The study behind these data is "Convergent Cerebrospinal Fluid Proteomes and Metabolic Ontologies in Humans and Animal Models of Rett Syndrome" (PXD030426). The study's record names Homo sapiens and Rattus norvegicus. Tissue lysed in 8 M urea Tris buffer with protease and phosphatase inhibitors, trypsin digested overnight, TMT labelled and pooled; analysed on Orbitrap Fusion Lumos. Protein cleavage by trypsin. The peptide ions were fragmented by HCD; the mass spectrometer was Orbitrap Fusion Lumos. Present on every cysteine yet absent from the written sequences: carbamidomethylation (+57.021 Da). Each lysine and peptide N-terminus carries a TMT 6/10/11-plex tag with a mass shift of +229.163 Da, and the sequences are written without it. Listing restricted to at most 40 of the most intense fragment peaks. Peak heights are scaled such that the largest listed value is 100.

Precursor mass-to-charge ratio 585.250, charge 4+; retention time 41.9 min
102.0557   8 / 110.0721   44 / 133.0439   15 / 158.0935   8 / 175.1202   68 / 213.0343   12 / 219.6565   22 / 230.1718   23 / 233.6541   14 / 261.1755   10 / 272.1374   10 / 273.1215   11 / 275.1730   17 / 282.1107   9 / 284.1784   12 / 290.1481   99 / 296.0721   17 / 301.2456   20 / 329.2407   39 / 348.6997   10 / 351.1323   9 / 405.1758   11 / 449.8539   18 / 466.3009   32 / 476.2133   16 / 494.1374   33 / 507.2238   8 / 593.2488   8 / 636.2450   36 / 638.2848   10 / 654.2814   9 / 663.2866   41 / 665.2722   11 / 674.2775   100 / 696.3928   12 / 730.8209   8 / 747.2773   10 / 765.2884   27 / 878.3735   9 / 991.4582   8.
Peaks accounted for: 674.2775 b9(2+) | 290.1481 y2 | 175.1202 y1 | 110.0721 H immonium | 329.2407 b1 | 636.2450 y5 | 466.3009 b2 | 765.2884 y6 | 230.1718 cleaved tag | 301.2456 a1 | 449.8539 b9(3+) | 275.1730 b3-H2O(2+) | 476.2133 y4 | 133.0439 C(cam) immonium | 233.6541 b2(2+) | 696.3928 b4 | 284.1784 b3(2+) | 405.1758 y3 | 665.2722 b9-H2O(2+) | 273.1215 y2-NH3 | 348.6997 b4(2+) | 747.2773 y6-H2O | 272.1374 y2-H2O | 878.3735 y7 | 593.2488 y10(2+) | 730.8209 b10(2+) | 991.4582 y8 | 158.0935 y1-NH3 | 102.0557 E immonium
Ranking:
#1 VHTECCHGDLLECADDR plus a sodium ion in place of a proton (+21.982 Da), site not determined (90%)
Taxon: Homo sapiens
Measured neutral mass: 2336.971 Da